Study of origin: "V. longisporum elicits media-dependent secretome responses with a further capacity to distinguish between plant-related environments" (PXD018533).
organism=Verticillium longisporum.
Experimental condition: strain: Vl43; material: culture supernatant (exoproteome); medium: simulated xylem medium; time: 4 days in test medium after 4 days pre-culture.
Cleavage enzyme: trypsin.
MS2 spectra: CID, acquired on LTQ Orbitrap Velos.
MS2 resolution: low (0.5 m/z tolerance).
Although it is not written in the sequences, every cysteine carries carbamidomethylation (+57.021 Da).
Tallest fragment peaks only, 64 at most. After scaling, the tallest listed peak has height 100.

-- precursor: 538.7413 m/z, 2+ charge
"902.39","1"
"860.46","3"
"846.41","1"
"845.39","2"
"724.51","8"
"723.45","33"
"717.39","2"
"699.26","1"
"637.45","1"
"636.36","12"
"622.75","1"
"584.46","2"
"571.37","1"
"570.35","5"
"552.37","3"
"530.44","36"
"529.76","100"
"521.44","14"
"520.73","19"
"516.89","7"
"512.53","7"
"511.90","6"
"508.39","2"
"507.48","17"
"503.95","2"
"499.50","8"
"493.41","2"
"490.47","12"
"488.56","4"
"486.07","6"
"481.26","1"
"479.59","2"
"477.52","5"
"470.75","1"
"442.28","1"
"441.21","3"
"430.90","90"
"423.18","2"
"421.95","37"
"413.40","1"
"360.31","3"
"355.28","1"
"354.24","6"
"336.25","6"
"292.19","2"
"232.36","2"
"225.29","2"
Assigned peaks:
336.25,b3-H2O
354.24,b3
355.28,b3 isotope
360.31,y3
421.95,y7-H2O^2
430.90,y7^2
441.21,b4
442.28,b4 isotope
490.47,y4-NH3
507.48,y4
508.39,y4 isotope
529.76,p-H2O^2
552.37,b5-H2O
570.35,b5
571.37,b5 isotope
636.36,y5
637.45,y5 isotope
717.39,b6
723.45,y6
724.51,y6 isotope
845.39,b7
846.41,b7 isotope
860.46,y7
Likeliest peptide: TDHSEFQGR (99%)
Mods: none | Elemental formula: C44H65N15O17 | Precursor mass error: -0.2 ppm | Share of listed intensity explained: 72% | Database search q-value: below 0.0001 | Precursor neutral mass: 1075.468 Da